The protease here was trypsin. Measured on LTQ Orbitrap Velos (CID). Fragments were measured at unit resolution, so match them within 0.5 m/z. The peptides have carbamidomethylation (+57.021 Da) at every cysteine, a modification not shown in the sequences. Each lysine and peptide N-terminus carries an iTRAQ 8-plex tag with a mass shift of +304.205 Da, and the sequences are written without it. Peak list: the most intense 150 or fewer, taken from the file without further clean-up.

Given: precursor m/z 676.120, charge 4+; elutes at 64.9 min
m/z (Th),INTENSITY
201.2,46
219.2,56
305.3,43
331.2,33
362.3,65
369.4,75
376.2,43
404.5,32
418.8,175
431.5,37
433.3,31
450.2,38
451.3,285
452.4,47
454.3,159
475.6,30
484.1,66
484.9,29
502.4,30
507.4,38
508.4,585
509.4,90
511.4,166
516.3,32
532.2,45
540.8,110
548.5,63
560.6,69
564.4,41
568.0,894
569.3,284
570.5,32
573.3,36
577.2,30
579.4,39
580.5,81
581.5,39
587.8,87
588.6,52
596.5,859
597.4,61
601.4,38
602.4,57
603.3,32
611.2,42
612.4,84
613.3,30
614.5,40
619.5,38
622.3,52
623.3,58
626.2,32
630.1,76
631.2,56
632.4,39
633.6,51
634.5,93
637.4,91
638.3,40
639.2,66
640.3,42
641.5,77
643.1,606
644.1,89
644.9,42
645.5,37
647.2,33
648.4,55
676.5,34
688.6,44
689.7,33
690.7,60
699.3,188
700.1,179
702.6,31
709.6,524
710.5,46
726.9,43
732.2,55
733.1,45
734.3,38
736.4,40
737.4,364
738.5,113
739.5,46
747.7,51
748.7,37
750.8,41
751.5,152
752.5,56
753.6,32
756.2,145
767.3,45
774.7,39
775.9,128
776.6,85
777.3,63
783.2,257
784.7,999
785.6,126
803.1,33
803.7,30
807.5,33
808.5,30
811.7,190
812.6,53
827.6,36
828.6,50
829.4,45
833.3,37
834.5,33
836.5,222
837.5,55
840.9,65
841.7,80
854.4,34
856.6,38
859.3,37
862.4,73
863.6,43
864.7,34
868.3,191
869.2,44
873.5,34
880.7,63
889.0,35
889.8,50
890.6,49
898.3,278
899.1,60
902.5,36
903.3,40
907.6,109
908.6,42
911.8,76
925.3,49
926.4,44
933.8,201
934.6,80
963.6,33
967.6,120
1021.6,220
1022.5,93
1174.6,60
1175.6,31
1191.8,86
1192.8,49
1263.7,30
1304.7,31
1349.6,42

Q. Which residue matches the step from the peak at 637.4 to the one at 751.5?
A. The spacing of 114.1 matches asparagine (N), whose residue mass is 114.0.

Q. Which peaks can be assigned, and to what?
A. 362.3 (b1), 418.8 (b5++), 451.3 (y1), 452.4 (y1 M+1), 454.3 (b6++), 508.4 (y2), 509.4 (y2 M+1), 511.4 (b7++), 540.8 (y7++), 568.0 (b8++), 569.3 (y8++), 596.5 (b9++), 619.5 (y3-H2O), 622.3 (b3), 637.4 (y3), 638.3 (y3 M+1), 643.1 (y9++), 699.3 (y10++), 709.6 (b11++), 737.4 (b4), 738.5 (b4 M+1), 751.5 (y4), 752.5 (y4 M+1), 756.2 (y11++), 783.2 (b12++), 784.7 (y12++), 811.7 (b13++), 836.5 (b5), 837.5 (b5 M+1), 868.3 (b14++), 898.3 (y14++), 907.6 (b6), 908.6 (b6 M+1), 933.8 (y15++), 967.6 (y6), 1021.6 (b7), 1022.5 (b7 M+1), 1191.8 (b9), 1192.8 (b9 M+1), 1304.7 (b10)

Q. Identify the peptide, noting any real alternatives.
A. GPYDVANLGLLFGLSENEGK, 99%

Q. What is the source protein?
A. Ribonuclease P/MRP subunit p30 (Rpp30, A0A8I6AG83, Rattus norvegicus), residues 234 to 253.

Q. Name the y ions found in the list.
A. y1, y2, y3, y4, y6, y7, y8, y9, y10, y11, y12, y14 and y15.

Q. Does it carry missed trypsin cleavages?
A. None were missed.